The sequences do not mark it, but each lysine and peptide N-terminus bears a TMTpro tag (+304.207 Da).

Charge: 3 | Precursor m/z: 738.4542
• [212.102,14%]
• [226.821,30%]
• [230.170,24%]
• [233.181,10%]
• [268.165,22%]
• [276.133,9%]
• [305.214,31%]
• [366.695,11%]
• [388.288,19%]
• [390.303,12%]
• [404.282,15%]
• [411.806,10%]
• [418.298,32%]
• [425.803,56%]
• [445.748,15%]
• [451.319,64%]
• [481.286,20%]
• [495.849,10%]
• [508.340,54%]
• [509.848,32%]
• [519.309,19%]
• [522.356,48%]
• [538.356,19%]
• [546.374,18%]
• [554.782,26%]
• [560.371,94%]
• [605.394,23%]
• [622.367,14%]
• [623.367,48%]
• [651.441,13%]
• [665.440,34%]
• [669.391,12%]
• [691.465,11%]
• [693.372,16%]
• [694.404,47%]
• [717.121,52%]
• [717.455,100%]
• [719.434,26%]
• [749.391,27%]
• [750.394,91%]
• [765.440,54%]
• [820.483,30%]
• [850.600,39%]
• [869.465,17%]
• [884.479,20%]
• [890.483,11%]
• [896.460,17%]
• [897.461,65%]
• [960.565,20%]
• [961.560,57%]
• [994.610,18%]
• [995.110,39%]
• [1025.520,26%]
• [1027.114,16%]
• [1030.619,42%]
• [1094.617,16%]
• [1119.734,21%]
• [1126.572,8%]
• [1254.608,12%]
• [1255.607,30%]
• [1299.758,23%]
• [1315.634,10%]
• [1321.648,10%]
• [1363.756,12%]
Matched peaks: 451.319 y1, 522.356 y2, 669.391 y3, 884.479 y5, 1094.617 y7, 1363.756 y10, 418.298 b1, 850.600 b2, 425.803 b2^2, 509.848 b4^2, 1119.734 b5, 560.371 b5^2, 665.440 b7^2, 605.394 y3-64, 719.434 y4-64, 820.483 y5-64, 1030.619 y7-64, 1299.758 y10-64, 390.303 a1, 717.121 precursor-64^3, 305.214 cleaved tag, 717.455 precursor-64^3+i
Sequence: LKPATPLTNM[Oxidation]AK
Est. probability: 0.99
Competing matches: none found
Mods: oxidation on M10
Elemental formula: C81[13C]21H176N18[15N]6O26S
Matched intensity: 45%
Bond coverage: 8 of 11
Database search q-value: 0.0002
Protein match: enoyl-CoA hydratase (Bd1836, Q6MM12)
Position in protein: 699-710
Taxon: Bdellovibrio bacteriovorus
Observed mass: 2212.341 Da
Order not fixed by the main ion series: P3-A4, P6-L7, T8-N9

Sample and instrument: The sample is from Bdellovibrio bacteriovorus HD100. Conditions of this sample: strain: HD100 and K-12 MG1655; material: cell pellet; genotype: wild type; medium: Ca/HEPES buffer. Proteins were subjected to digestion with trypsin. Tandem mass spectra were obtained on Orbitrap Fusion Lumos.